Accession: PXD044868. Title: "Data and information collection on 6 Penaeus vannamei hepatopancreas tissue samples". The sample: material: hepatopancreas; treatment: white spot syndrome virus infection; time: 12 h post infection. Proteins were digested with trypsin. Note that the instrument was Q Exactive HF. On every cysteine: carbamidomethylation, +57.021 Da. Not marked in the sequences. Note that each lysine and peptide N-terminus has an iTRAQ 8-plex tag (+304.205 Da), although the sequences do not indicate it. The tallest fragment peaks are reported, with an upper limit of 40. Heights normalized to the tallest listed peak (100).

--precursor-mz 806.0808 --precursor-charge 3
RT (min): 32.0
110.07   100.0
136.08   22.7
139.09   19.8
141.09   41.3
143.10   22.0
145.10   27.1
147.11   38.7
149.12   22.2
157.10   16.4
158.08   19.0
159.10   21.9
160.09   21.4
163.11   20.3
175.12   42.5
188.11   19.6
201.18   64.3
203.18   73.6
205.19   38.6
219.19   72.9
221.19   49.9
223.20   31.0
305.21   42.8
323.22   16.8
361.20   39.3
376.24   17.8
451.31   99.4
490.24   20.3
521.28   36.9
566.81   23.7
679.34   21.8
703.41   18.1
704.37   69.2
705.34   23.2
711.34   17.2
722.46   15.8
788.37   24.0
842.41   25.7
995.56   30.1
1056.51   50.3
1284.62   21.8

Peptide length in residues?
Its length is 17 residues.

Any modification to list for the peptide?
No modifications to list.

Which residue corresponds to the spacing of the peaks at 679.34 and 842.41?
The two peaks differ by 163.07; this matches tyrosine (Y), residue mass 163.06.

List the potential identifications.
TDTGYVDVEHGSESALK (prob. 99%)

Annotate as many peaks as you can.
110.07 is immonium H, 136.08 is immonium Y, 305.21 is whole tag, 451.31 is y1, 521.28 is b2, 566.81 is y8++, 679.34 is b4, 711.34 is b10++, 722.46 is y4, 842.41 is b5, 995.56 is y7, 1056.51 is b7, 1284.62 is b9

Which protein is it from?
Cathepsin l (C7M84_007518, A0A423TC40), residues 318 to 334 (other genes whose proteins hold it: 6).